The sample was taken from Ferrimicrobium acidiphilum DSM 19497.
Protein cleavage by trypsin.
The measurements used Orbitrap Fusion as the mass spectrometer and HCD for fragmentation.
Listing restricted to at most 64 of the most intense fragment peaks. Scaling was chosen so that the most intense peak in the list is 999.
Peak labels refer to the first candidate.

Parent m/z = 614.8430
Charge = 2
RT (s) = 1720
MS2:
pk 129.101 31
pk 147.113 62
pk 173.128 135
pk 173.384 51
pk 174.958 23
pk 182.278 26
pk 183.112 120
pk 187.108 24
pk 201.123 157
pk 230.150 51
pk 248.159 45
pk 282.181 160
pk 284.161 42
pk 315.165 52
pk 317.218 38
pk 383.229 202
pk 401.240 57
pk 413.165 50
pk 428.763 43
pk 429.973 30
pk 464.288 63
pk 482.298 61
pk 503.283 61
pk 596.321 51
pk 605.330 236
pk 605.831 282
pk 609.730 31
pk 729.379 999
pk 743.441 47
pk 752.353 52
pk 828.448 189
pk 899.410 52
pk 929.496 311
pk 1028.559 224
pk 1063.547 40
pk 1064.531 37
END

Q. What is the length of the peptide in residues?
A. Residues: 12.

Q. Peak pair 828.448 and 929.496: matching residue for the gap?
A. Observed 101.048, residue mass 101.048, matched to threonine (T).

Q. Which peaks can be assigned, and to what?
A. 129.10 = y1-H2O, 147.11 = y1, 173.13 = a2, 183.11 = b2-H2O, 187.11 = y2-NH3, 201.12 = b2, 282.18 = b3-H2O, 317.22 = y3, 383.23 = b4-H2O, 401.24 = b4, 413.17 = int PQ(+0.98)GE, 482.30 = b5-H2O, 503.28 = y5, 729.38 = y7, 828.45 = y8, 929.50 = y9, 1028.56 = y10

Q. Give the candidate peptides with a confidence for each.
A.
#1 VTVTVPQ(+0.98)GELGK [confident]